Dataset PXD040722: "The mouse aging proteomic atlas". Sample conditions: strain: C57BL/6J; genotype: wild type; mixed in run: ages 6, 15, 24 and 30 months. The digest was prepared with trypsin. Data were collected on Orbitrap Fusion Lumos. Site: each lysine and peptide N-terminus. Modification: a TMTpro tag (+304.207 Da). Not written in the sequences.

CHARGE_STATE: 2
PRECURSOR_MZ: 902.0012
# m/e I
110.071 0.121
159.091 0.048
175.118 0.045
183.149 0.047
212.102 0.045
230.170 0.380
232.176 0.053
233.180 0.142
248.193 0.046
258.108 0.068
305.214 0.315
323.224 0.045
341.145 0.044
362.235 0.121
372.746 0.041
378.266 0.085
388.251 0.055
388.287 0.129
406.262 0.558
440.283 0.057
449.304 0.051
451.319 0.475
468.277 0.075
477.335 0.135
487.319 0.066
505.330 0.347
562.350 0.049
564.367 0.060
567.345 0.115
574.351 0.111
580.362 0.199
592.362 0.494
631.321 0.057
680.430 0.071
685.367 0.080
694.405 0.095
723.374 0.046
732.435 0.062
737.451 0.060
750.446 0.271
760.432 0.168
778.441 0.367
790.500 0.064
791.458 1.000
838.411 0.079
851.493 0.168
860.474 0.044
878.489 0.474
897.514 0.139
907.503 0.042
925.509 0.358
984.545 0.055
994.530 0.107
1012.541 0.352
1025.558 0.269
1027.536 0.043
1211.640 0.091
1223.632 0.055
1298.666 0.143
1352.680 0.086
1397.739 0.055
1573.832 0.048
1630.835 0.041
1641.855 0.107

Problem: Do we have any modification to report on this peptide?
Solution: Modifications to report: none.

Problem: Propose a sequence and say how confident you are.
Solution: TVSWFSPNEK
Conf.: near certain

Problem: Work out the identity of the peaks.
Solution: imm(W) (159.091) | int(PN) (212.102) | cleaved tag (305.214) | int(PNE) (341.145) | a1 (378.266) | b1 (406.262) | y1 (451.319) | a2 (477.335) | b2-H2O (487.319) | b2 (505.330) | y2-H2O (562.350) | a3 (564.367) | b3-H2O (574.351) | y2 (580.362) | b3 (592.362) | y3 (694.405) | a4 (750.446) | b4-H2O (760.432) | b4 (778.441) | y4 (791.458) | y5-H2O (860.474) | y5 (878.489) | a5 (897.514) | b5-H2O (907.503) | b5 (925.509) | a6 (984.545) | b6-H2O (994.530) | b6 (1012.541) | y6 (1025.558) | y7 (1211.640) | b8 (1223.632) | y8 (1298.666) | b9 (1352.680) | y9 (1397.739)

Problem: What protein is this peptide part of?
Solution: Leukocyte surface antigen CD47 (Cd47, Q61735), residues 131 to 140.